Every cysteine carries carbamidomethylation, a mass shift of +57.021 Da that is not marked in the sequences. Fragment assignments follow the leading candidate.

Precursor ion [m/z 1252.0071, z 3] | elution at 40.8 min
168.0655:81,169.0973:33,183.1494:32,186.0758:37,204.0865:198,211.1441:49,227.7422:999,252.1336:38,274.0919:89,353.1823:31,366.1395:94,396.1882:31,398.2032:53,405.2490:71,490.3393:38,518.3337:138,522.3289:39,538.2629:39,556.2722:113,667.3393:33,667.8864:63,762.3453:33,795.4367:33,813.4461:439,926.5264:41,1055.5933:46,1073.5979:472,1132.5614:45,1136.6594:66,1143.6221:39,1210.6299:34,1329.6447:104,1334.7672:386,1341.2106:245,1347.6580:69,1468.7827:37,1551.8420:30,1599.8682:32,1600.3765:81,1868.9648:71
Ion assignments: 813.4461: y9, 926.5264: y10 +L, 1136.6594: y12 +PL, 1334.7672: y14 +PT, 667.8864: y14^2, 1143.6221: y25^2, 1341.2106: y29^2, 1599.8682: y34^2, 556.2722: b6, 1073.5979: b11, 1468.7827: b15, 795.4367: y9-H2O, 538.2629: b6-H2O, 1055.5933: b11-H2O, 169.0973: internal PA, 183.1494: internal PL-CO, 211.1441: internal PL, 252.1336: internal PGP, 353.1823: internal PPSA, 396.1882: internal PPSN, 398.2032: internal PATQ, 405.2490: internal PPPL, 518.3337: internal PPPLL, 522.3289: internal PTPLL, 1600.3765: y34^2 M+1
First choice: ASPATQPPPLLPPSNPGPDATVVGSAPTPLLPPSATAAAK
Estimated probability: 60%
Neutral mass: 3752.999 Da

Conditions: Digestion of the proteins employed trypsin. Fragmentation was done with HCD.